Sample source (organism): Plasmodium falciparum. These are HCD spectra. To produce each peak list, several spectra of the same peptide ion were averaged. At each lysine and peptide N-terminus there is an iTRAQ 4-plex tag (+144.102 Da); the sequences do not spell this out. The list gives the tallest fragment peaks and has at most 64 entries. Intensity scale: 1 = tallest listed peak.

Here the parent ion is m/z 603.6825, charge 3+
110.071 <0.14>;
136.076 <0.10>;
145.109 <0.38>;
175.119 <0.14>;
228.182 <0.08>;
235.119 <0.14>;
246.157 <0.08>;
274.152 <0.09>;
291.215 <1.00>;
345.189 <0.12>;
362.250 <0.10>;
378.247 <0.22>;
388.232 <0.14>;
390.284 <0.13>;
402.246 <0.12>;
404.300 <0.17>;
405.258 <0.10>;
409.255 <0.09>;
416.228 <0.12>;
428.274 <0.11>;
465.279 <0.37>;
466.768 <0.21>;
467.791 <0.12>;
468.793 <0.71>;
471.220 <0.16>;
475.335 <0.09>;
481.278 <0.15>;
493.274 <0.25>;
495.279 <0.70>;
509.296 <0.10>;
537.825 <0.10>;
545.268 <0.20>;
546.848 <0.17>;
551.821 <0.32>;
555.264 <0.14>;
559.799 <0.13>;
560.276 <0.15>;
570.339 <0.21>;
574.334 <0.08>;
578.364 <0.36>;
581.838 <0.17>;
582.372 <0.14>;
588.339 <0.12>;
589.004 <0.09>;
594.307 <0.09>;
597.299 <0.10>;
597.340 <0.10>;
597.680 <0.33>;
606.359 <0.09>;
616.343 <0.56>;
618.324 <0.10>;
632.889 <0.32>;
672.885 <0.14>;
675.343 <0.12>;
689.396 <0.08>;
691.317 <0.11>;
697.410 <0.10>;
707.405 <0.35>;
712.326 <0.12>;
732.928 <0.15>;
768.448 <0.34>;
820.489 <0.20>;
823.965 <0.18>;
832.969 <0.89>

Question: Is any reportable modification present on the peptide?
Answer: No.

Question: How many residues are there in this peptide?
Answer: It contains 13 residues.

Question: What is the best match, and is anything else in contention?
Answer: {"EAAETAKIELSSK": "99%"}

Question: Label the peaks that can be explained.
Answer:
y1	291.215
b7²⁺	495.279
b9²⁺	616.343
tag ion	145.109
y3	465.279
y4	578.364
y5	707.405
y12²⁺	768.448
parent-H2O³⁺	597.680
b8²⁺	551.821
y9²⁺	632.889
y2	378.247
y6	820.489
b4	545.268
y7²⁺	546.848
y11²⁺	732.928
b10²⁺	672.885
a3	388.232
b2	345.189
b3	416.228
y10²⁺	697.410
b1	274.152
internal ETAK	574.334
y5-H2O	689.396
a1	246.157

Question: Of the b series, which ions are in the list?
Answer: b1, b2, b3, b4, b7, b8, b9 and b10.

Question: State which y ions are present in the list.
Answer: y1, y2, y3, y4, y5, y6, y7, y9, y10, y11 and y12.

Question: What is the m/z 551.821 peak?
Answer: m/z 551.821 represents b8²⁺, namely the first 8 residues (EAAETAKI), charge 2+.